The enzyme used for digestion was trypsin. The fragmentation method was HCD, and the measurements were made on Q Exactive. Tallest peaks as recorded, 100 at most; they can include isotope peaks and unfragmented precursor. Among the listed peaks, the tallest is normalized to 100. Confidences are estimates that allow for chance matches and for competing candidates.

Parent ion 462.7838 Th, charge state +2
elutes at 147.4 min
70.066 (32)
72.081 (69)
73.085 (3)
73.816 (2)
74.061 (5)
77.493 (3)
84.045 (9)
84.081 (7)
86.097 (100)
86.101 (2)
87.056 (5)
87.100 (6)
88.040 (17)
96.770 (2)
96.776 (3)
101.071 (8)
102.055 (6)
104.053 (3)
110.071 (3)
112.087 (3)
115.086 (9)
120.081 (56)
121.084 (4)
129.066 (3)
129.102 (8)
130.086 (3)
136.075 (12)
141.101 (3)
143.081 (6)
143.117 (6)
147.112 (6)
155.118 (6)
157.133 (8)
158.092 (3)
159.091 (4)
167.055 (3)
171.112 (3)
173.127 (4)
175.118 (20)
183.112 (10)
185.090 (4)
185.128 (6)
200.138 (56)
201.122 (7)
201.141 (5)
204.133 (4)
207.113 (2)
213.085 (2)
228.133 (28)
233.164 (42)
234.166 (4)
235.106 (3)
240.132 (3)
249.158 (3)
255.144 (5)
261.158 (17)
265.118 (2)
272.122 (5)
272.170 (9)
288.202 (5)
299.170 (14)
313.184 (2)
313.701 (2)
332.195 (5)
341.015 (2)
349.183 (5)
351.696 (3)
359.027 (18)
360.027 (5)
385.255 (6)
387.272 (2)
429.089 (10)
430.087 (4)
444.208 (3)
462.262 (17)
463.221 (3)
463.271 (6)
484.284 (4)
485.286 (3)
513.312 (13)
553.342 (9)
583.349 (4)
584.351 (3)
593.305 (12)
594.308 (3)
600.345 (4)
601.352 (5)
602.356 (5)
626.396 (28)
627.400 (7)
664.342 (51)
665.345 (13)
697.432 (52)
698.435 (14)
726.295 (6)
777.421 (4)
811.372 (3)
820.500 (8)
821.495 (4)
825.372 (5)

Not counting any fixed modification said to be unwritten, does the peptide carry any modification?
No modifications to list.

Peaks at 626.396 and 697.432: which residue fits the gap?
With a residue mass of 71.037, alanine (A) matches the gap of 71.036.

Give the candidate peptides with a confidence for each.
NLALQIPR
ID confidence: 0.99

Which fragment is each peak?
[(175.118, "y1"), (272.170, "y2"), (385.255, "y3"), (513.312, "y4"), (626.396, "y5"), (313.701, "y5^2+"), (697.432, "y6"), (228.133, "b2"), (299.170, "b3"), (158.092, "y1-NH3"), (255.144, "y2-NH3"), (87.056, "a1"), (200.138, "a2"), (313.184, "internal-ALQ"), (70.066, "imm P"), (84.045, "imm Q-NH3"), (86.097, "imm L/I"), (101.071, "imm Q"), (112.087, "imm R-NH3"), (87.100, "imm L/I M+1"), (201.141, "a2 M+1"), (627.400, "y5 M+1"), (698.435, "y6 M+1")]

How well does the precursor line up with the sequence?
Calc. m/z 462.7849, error -2.4 ppm.